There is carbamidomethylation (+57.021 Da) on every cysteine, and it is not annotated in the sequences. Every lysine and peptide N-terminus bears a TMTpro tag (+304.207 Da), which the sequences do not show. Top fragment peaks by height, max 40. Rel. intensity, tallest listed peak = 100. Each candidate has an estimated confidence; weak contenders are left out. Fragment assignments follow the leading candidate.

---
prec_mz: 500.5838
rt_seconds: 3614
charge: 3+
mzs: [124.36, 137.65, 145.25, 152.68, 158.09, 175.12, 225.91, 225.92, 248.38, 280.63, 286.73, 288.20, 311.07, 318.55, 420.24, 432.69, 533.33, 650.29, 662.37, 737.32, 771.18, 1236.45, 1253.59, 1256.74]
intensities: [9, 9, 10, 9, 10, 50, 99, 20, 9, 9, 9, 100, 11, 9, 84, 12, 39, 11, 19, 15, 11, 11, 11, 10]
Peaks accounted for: 288.20 is y2, 420.24 is b1, 175.12 is y1, 533.33 is b2, 662.37 is b3, 737.32 is y6, 650.29 is y5, 158.09 is y1-NH3
Top hit: DLETSCSDIR
Probability: 99%
Mods: only the fixed ones | Elemental formula: C54[13C]7H103N15[15N]2O24S | Calculated monoisotopic mass: 1498.7258 Da | Mass error: +2.5 ppm

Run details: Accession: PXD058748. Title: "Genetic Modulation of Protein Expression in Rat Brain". Source organism: Rattus norvegicus. Conditions of this sample: material: whole brain. Digestion: trypsin. Mass spectrometer: Orbitrap Fusion. Fragmentation method: HCD.